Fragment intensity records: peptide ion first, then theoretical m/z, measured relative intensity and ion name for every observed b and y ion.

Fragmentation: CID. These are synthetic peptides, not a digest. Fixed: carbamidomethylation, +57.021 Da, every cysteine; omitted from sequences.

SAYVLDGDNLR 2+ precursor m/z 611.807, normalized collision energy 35
175.119 1 y1
288.203 5 y2
322.140 32 b3
401.706 1 y7(2+)
402.246 6 y3
421.208 37 b4
451.241 1 y8(2+)
517.273 8 y4
532.772 56 y9(2+)
534.292 38 b5
568.291 2 y10(2+)
574.294 43 y5
649.319 19 b6
689.321 80 y6
706.341 4 b7
802.405 100 y7
821.368 4 b8
901.474 32 y8
935.411 3 b9
1048.495 6 b10
1064.537 6 y9

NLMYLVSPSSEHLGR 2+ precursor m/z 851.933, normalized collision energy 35
345.224 2 y3
359.175 9 b3
482.283 4 y4
522.238 7 b4
534.775 1 y10(2+)
591.317 3 y11(2+)
611.326 2 y5
635.322 14 b5
672.849 7 y12(2+)
698.358 2 y6
734.391 17 b6
738.369 16 y13(2+)
785.390 4 y7
794.911 3 y14(2+)
821.423 9 b7
882.443 63 y8
969.475 100 y9
1068.543 41 y10
1181.627 22 y11
1221.582 2 b11
1344.691 13 y12
1358.641 3 b12
1471.725 5 b13
1475.731 3 y13
1528.746 2 b14

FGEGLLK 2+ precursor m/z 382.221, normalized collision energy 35
147.113 18 y1
205.097 41 b2
260.197 11 y2
334.140 11 b3
373.281 41 y3
430.302 28 y4
504.245 4 b5
559.345 70 y5
616.366 100 y6
617.329 33 b6

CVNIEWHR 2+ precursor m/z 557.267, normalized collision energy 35
175.119 8 y1
260.106 18 b2
312.178 19 y2
374.149 28 b3
427.717 8 y6(2+)
470.211 4 b7(2+)
477.251 3 y7(2+)
487.233 13 b4
498.257 38 y3
616.276 10 b5
627.300 62 y4
740.384 24 y5
802.355 4 b6
854.427 100 y6
939.414 14 b7
953.495 2 y7

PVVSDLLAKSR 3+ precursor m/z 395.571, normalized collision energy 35
197.128 7 b2
231.145 2 y4(2+)
262.151 2 y2
287.687 2 y5(2+)
296.197 2 b3
344.229 23 y6(2+)
390.246 2 y3
401.743 1 y7(2+)
445.259 10 y8(2+)
461.283 10 y4
462.282 3 b9(2+)
494.793 100 y9(2+)
498.256 6 b5
544.327 14 y10(2+)
574.367 3 y5
611.340 3 b6

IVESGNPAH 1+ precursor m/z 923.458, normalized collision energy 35
324.167 64 y3
438.210 9 y4
495.231 9 y5
582.263 93 y6
600.299 28 b6
697.352 5 b7
711.306 45 y7
768.389 100 b8
810.374 27 y8

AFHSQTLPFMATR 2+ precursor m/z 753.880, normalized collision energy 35
276.167 2 y2
347.204 4 y3
356.172 17 b3
418.228 2 y7(2+)
443.204 8 b4
478.244 4 y4
515.261 2 b9(2+)
571.262 12 b5
580.781 2 b10(2+)
616.300 1 b11(2+)
625.313 5 y5
644.827 98 y11(2+)
666.824 2 b12(2+)
672.310 13 b6
718.361 10 y12(2+)
722.365 100 y6
785.394 32 b7
835.449 23 y7
882.447 1 b8
936.497 37 y8
1029.515 3 b9
1064.556 27 y9
1151.588 50 y10
1160.556 6 b10
1231.593 3 b11
1288.647 3 y11
1332.641 3 b12

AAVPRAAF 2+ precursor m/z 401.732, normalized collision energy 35
143.081 6 b2
166.086 5 y1
242.150 33 b3
281.161 2 y5(2+)
319.193 2 b7(2+)
330.695 28 y6(2+)
366.214 1 y7(2+)
561.314 100 y5
637.378 7 b7
660.383 11 y6